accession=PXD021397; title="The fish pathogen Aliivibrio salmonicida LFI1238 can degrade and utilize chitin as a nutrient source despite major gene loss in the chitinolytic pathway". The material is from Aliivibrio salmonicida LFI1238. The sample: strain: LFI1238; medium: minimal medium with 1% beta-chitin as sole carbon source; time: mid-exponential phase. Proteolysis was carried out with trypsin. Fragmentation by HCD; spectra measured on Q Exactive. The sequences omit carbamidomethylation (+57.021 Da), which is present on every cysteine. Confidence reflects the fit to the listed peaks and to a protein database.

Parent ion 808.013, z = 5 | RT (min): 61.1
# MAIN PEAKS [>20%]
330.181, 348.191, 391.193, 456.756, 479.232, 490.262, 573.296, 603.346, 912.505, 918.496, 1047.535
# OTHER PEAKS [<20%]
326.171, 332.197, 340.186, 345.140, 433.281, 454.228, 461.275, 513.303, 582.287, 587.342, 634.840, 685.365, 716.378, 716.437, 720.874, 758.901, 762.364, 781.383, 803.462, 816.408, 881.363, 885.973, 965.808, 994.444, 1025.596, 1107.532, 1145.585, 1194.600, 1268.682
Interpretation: VTFLPIENQVSEMNRFLSGELDFTNELPVEHFKR, 90%
Explained intensity: 51%
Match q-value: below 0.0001
Source protein: Oligopeptide transport system permease protein B (oppA, B6EH49)
Location: 259-292
Marked peaks: 587.342 (y4+), 716.378 (y5+), 912.505 (y7+), 456.756 (y7++), 1025.596 (y8+), 513.303 (y8++), 1268.682 (y10+), 634.840 (y10++), 685.365 (y11++), 758.901 (y12++), 816.408 (y13++), 965.808 (y24+++), 348.191 (b3+), 461.275 (b4+), 330.181 (b3-H2O+), 1194.600 (b21-NH3++), 433.281 (a4+), 326.171 (internal-PVE), 340.186 (internal-PIE), 345.140 (internal-TNE), 454.228 (internal-PIEN), 582.287 (internal-PIENQ)